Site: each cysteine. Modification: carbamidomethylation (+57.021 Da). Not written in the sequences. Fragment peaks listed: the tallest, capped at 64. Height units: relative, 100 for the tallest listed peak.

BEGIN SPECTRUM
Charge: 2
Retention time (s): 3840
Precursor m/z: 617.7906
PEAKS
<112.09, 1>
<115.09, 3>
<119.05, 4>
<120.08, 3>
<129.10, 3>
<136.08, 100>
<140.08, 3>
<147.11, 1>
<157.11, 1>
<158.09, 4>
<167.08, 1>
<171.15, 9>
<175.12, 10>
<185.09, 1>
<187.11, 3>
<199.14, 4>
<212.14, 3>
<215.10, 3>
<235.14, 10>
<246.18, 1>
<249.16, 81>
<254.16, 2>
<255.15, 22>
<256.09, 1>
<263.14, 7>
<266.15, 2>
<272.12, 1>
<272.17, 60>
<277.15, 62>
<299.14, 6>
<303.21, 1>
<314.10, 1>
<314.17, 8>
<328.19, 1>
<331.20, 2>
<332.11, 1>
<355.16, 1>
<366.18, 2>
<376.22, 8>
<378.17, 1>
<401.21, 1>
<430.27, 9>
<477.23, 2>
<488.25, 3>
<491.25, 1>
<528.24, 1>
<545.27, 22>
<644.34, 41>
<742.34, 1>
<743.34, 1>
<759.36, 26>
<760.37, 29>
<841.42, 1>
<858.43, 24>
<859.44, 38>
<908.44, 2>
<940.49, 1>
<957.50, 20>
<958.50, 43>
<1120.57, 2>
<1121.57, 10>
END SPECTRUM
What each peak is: 136.08 imm(Y), 430.27 y4, 299.14 a2, 120.08 imm(F), 129.10 y1-H2O, 908.44 y8, 147.11 y1, 246.18 y2
First choice: YYDDTFPSVK (toss-up); alternatively REMSQGDASPR selected as M+1 (long shot)
The evidence is split between these peptides.
Measured neutral mass: 1233.567 Da
Further peaks fit a co-eluting peptide: IYVVDVGSEPR (2+), giving 175.12 y1, 272.17 y2, 277.15 b2, 376.22 b3, 401.21 y3, 488.25 y4, 545.27 y5, 644.34 y6, 759.36 y7, 858.43 y8, 957.50 y9, 1120.57 y10

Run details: Species of origin: Mus musculus. The sample: strain: C57BL/6J; material: isolated lung alveolar type 2 cells; genotype: Sftpc I73T knock-in (I73T/CreERT). The protease here was trypsin. The fragmentation method was HCD, and the measurements were made on Q Exactive HF.